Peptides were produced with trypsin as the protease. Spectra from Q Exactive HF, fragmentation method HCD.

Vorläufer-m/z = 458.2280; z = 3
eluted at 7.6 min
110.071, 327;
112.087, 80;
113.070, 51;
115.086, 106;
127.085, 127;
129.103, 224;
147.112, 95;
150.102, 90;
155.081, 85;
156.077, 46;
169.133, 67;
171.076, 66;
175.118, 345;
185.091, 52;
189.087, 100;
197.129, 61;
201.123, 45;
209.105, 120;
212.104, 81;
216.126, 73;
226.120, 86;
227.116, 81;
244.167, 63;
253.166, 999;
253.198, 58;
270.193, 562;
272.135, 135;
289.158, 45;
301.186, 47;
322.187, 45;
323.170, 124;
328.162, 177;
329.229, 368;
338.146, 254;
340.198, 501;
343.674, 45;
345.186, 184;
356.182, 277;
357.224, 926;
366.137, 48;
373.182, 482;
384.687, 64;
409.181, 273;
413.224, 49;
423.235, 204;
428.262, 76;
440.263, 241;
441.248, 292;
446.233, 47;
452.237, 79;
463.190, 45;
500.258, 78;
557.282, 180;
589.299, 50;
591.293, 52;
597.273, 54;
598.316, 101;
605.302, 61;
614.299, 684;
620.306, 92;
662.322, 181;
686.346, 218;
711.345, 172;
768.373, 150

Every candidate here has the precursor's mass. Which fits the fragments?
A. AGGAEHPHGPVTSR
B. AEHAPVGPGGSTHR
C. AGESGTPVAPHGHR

Answer: B
Matching b and y ions: 1 for A, 13 for B and 1 for C.

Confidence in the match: 99%
Peak annotations: y1 +R (175.118), y3 +TH (413.224), y4 +S (500.258), y5 +G (557.282), y6 +G (614.299), y7 +P (711.345), y7^2 (356.182), y8 +G (768.373), y8^2 (384.687), b3 +AEH (338.146), b4 +A (409.181), b6 +PV (605.302), b7 +G (662.322), y6-NH3 (597.273), internal GPG (212.104), Imm-H (110.071), Imm-R-NH3 (112.087)